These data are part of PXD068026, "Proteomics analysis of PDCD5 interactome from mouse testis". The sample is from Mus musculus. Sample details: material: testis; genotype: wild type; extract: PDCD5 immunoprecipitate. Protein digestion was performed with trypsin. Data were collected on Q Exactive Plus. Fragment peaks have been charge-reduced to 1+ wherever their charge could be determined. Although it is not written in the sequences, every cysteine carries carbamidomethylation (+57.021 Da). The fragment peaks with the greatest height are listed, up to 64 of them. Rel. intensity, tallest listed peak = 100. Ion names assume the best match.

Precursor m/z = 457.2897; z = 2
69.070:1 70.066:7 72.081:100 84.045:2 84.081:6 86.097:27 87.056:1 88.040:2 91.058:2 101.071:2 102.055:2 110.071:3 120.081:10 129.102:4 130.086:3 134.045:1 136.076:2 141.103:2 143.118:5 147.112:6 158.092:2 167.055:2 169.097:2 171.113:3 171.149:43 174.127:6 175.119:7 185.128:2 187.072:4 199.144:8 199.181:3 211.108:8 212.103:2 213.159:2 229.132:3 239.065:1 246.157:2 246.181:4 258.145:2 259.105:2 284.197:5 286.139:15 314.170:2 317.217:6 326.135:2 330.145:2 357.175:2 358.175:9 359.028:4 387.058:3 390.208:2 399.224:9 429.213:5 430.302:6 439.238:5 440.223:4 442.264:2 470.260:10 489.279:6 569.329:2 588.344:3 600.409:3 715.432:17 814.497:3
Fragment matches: 72.08 immonium V | 171.15 a2 | 86.10 immonium L/I | 715.43 y7 | 286.14 internal-VDA | 399.22 internal-DAVL | 199.14 b2 | 430.30 y4 | 317.22 y3 | 84.08 immonium K-NH3 | 147.11 y1 | 284.20 internal-AVL | 143.12 internal-AV-CO | 129.10 y1-H2O | 246.18 y2 | 187.07 internal-DA | 171.11 internal-AV | 814.50 y8 | 600.41 y6 | 130.09 y1-NH3 | 88.04 immonium D | 314.17 b3 | 185.13 internal-LA | 213.16 internal-VL
Best match: VVDAVLAVK
Probability correct: 99%
Other possibilities: -
Precursor error: +0.5 ppm; Bonds covered: 7 of 8; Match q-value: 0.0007; Protein: T-complex protein 1 subunit alpha (Tcp1, P11983); Species: Mus musculus; Specificity: one end was not made by the enzyme; Residues the ladder does not order: A4-V5